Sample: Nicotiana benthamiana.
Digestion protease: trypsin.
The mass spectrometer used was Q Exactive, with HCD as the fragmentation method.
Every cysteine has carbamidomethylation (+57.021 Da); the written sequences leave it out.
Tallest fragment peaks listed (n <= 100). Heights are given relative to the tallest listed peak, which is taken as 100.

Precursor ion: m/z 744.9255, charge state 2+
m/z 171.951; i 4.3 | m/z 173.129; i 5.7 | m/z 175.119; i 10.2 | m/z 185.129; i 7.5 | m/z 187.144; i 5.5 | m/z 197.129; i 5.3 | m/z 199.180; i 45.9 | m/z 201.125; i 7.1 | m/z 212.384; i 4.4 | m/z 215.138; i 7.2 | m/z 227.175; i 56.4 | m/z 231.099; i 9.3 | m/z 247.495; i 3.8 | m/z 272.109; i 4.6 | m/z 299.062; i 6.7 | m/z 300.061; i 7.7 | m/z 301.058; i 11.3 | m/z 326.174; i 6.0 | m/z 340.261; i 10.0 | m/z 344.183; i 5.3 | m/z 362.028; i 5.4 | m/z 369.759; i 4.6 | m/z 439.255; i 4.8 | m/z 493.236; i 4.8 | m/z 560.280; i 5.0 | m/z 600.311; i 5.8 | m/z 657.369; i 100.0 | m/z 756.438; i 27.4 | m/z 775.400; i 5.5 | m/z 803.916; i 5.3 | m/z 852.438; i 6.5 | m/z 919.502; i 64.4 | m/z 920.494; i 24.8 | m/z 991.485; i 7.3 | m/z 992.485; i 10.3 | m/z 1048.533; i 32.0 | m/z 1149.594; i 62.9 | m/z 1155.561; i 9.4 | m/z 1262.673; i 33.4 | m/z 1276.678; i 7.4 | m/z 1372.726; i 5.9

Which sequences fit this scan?
LIITEYVPNGTLR
Confidence: confident, 99%

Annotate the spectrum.
657.369 y6; 919.502 y8; 1149.594 y10; 227.175 b2; 199.180 a2; 1262.673 y11; 756.438 y7; 175.119 y1; 340.261 b3; 231.099 TE internal; 215.138 IT internal; 326.174 ITE-H2O internal; 187.144 IT-CO internal; 344.183 ITE internal; 197.129 VP internal